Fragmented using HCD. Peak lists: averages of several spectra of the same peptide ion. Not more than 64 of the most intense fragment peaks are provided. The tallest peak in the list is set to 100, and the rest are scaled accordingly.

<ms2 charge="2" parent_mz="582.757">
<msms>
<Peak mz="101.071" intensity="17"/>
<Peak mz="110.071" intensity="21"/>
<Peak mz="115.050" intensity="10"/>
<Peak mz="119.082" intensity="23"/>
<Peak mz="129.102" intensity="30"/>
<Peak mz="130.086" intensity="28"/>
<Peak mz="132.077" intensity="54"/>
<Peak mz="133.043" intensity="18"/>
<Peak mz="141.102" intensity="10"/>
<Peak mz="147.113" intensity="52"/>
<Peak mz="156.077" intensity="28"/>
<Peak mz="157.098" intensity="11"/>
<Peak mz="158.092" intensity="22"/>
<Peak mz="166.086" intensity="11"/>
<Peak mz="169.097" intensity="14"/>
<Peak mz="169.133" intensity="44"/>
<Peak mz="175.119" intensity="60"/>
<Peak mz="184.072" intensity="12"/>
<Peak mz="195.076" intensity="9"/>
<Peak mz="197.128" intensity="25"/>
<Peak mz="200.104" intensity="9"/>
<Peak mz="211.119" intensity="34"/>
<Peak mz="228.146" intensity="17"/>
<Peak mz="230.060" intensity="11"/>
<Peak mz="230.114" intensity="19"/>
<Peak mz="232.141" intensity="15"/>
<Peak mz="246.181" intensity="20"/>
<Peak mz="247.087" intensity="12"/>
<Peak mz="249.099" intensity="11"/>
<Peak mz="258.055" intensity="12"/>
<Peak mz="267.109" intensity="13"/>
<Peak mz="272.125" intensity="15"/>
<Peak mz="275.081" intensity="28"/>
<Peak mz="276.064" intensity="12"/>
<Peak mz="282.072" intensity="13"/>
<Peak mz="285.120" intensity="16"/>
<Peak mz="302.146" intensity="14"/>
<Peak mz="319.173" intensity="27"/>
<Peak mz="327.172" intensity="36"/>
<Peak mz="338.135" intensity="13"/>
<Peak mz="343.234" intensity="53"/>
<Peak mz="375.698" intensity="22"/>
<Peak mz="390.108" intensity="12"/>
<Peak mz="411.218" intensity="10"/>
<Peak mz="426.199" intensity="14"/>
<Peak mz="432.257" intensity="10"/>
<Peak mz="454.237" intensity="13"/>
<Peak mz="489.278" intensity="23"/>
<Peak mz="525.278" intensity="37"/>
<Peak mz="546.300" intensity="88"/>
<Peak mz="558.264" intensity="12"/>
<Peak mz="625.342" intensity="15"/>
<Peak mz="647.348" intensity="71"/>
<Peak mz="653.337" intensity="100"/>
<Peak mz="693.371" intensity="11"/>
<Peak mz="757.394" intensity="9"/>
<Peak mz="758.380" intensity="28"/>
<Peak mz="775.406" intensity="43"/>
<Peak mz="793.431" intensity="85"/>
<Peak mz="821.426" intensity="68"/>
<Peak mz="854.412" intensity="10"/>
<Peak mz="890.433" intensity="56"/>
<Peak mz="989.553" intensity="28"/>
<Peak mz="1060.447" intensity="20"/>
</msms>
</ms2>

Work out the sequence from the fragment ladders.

At charge 2+, a precursor m/z of 582.757 gives a neutral mass of 1163.499 Da.

y series, C-terminal end first, starting from the mass of water plus a proton (19.018):
y1 175.119: +156.101 = R
y2 232.141: +57.022 = G
y3 319.173: +87.032 = S
y4 432.257: +113.084 = L/I
y5 489.278: +57.021 = G
y6 546.300: +57.022 = G
y7 647.348: +101.048 = T
y8 775.406: +128.058 = Q
y9 890.433: +115.027 = D
Step from the last y ion to MH+: 274.07 = residues left unassigned

Here is the b series, read from the N-terminus and starting from a proton (1.007):
b? 275.081: +274.074 = residues left unassigned
b? 390.108: +115.027 = D

Sequence with mass gaps: [274.074]DQTGGLSGR. I and L are not distinguished.

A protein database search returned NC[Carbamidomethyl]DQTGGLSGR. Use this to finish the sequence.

274.074 Da is NC[Carbamidomethyl], whose residues add up to 274.074.
Calculated mass 1163.499 Da; observed 1163.499 Da.

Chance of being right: 99%
Peak identities: 101.071 is Imm-Q; 133.043 is Imm-C(cam); 158.092 is y1-NH3; 175.119 is y1; 232.141 is y2; 247.087 is a2; 258.055 is b2-NH3; 275.081 is b2; 302.146 is y3-NH3; 319.173 is y3; 390.108 is b3; 432.257 is y4; 489.278 is y5; 546.300 is y6; 647.348 is y7; 757.394 is y8-H2O; 758.380 is y8-NH3; 775.406 is y8; 890.433 is y9